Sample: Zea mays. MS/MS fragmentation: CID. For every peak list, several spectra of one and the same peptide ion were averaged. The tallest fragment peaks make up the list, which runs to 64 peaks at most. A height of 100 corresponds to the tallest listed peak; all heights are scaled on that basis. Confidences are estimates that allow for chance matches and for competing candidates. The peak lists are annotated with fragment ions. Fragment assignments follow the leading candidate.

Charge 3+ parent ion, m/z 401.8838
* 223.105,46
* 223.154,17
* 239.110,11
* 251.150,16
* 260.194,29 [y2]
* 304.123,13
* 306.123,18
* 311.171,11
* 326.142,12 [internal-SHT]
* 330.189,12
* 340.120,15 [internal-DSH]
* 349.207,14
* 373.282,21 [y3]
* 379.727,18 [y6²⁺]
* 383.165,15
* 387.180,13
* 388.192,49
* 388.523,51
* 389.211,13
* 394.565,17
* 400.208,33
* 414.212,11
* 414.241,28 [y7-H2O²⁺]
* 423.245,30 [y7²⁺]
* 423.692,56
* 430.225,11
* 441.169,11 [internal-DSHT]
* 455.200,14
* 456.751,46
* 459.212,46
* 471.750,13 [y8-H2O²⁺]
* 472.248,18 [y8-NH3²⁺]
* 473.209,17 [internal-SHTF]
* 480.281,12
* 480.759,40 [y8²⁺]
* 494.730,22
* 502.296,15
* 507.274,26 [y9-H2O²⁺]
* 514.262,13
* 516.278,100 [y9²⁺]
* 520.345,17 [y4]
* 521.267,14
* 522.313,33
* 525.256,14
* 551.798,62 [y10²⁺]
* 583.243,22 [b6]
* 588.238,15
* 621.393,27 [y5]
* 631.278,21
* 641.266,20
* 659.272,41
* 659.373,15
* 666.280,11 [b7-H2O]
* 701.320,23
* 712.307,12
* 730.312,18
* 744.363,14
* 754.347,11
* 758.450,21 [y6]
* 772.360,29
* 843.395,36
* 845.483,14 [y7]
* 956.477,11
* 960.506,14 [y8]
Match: TAADSHTFLLK (99%)
PTMs: none